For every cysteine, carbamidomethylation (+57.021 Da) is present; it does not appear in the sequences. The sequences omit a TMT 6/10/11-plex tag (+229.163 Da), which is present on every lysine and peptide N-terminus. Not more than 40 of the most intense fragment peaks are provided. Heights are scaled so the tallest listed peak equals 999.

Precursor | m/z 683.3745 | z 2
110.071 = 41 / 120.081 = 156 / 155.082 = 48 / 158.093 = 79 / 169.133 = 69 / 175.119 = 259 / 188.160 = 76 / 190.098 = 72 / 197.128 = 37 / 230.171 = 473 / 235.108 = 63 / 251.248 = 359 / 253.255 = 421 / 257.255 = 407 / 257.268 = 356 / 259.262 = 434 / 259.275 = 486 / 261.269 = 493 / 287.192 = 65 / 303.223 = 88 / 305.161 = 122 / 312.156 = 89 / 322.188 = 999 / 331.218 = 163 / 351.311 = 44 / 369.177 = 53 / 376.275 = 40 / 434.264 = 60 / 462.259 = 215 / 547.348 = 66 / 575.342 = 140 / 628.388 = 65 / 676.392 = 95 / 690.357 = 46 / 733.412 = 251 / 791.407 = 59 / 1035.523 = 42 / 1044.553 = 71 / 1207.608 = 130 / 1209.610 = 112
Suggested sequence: TMLTGPVDFR - near certain
PTMs: only the fixed ones | Molecular formula: C58[13C]4H101N14[15N]O17S | Calculated monoisotopic mass: 1364.7325 Da | Cleavages seen: 7 of 9 | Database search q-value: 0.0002
Explained peaks: 175.119 [y1], 322.188 [y2], 690.357 [y6], 791.407 [y7], 1035.523 [y9], 331.218 [b1], 462.259 [b2], 575.342 [b3], 676.392 [b4], 733.412 [b5], 1044.553 [b8], 158.093 [y1-NH3], 305.161 [y2-NH3], 303.223 [a1], 434.264 [a2], 547.348 [a3], 312.156 [int. PVD], 369.177 [int. GPVD], 120.081 [immonium F], 230.171 [whole tag]

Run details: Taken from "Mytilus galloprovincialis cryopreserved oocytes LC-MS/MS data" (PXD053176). This one is from Mytilus galloprovincialis. The sample: material: oocytes; multiplexed conditions: seawater control, DMSO 1.5 M, ethylene glycol 1.5 M, each cryoprotectant with flash freezing or monitored slow freezing; fraction: 6. Proteolytic enzyme: trypsin. Acquisition was done on LTQ Orbitrap Elite.